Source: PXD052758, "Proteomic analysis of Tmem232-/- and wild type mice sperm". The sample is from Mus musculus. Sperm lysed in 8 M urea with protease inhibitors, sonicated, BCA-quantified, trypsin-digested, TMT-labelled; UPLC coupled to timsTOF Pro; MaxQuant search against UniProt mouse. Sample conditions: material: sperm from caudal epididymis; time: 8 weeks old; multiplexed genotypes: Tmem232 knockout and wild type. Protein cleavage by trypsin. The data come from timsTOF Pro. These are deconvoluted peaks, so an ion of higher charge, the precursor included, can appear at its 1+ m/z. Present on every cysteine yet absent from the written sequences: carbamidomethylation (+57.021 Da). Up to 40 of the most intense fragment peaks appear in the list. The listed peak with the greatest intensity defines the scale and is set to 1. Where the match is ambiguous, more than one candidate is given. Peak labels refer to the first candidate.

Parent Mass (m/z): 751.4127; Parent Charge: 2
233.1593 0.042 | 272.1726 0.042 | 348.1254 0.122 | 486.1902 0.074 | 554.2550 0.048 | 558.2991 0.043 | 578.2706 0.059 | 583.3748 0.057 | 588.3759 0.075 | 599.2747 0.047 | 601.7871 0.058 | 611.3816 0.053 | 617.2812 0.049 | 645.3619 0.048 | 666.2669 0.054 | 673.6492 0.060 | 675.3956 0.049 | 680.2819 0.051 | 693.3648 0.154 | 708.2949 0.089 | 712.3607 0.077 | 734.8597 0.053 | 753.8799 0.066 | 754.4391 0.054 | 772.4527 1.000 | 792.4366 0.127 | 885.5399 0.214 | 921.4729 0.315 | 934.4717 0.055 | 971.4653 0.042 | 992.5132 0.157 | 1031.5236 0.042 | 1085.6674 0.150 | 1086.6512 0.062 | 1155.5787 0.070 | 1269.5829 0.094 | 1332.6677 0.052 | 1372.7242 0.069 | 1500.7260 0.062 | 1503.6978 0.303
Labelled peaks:
mz,ion
588.3759,y5
675.3956,y6
772.4527,y7
885.5399,y8
1085.6674,y10
617.2812,b7
754.4391,y7-H2O
486.1902,b6-H2O
599.2747,b7-H2O
712.3607,b8-H2O
Best candidate: SSGGQSLLPSSILQK, 0.90
Chemical formula: C64H112N18O23 | Error: -2.6 ppm | Bond coverage: 5 of 14 | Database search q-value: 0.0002 | Protein's organism: Mus musculus